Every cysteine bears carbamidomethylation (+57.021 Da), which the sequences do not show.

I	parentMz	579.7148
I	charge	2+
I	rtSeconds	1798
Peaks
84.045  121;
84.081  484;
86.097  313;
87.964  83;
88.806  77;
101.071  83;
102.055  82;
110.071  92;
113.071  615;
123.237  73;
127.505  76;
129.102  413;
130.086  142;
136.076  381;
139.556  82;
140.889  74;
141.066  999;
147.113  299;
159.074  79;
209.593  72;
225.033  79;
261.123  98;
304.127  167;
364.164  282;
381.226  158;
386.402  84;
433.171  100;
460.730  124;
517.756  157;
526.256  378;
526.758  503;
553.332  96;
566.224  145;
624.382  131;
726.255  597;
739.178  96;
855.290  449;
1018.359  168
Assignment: [Carbamyl]-PYECSDCGK - very strong
PTMs: carbamylation on the N-terminus; Elemental formula: C45H67N13O19S2; Calculated monoisotopic mass: 1157.4118 Da; Share of listed intensity explained: 64%; Bond coverage: 6 of 8; Order not shown by the fragments: S5-D6, C7-G8
Interpreted peaks:
Imm-E-H2O: 84.045
Imm-K-NH3: 84.081
Imm-E: 102.055
a1: 113.071
y1-H2O: 129.102
y1-NH3: 130.086
Imm-Y: 136.076
b1: 141.066
y1: 147.113
b2: 304.127
y3: 364.164
b3: 433.171
y5: 566.224
y6: 726.255
y7: 855.290
y8: 1018.359

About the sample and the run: Sample source (organism): Homo sapiens. Sample conditions: strain: U2OS; extract: His10-SUMO-2 conjugate purification (denaturing). The sample was digested using trypsin. Tandem mass spectra were obtained by HCD.